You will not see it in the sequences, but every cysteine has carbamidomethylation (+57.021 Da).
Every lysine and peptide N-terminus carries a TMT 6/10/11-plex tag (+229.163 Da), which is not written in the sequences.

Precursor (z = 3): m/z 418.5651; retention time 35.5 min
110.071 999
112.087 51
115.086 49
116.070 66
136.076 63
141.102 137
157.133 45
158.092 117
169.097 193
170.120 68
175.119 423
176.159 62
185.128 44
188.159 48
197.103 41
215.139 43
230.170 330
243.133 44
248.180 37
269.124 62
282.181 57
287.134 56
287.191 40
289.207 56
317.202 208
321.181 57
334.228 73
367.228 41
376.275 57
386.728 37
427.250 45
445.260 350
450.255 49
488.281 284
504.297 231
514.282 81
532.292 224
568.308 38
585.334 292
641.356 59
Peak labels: 175.119 = y1; 488.281 = y4; 585.334 = y5; 317.202 = b1; 445.260 = b2; 532.292 = b3; 158.092 = y1-17; 287.134 = y2-17; 568.308 = y5-17; 427.250 = b2-18; 514.282 = b3-18; 289.207 = a1; 504.297 = a3; 141.102 = PA-28 internal; 157.133 = AL-28 internal; 169.097 = PA internal; 185.128 = AL internal; 215.139 = LE-28 internal; 243.133 = LE internal; 282.181 = PAL internal; 110.071 = imm. H; 112.087 = imm. R-17; 230.170 = cleaved tag
Call: SQSHPALER 99%
Mods: only the fixed ones | Theoretical neutral mass: 1252.6727 Da | Precursor error: +0.6 ppm | Intensity explained: 83% | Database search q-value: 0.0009 | Organism: Homo sapiens | Stretches of unproven order: A6-E8

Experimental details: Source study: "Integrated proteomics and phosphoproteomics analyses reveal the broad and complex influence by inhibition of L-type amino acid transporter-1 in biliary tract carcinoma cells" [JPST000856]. Species: Homo sapiens. Proteins were digested with trypsin. MS used: Q Exactive.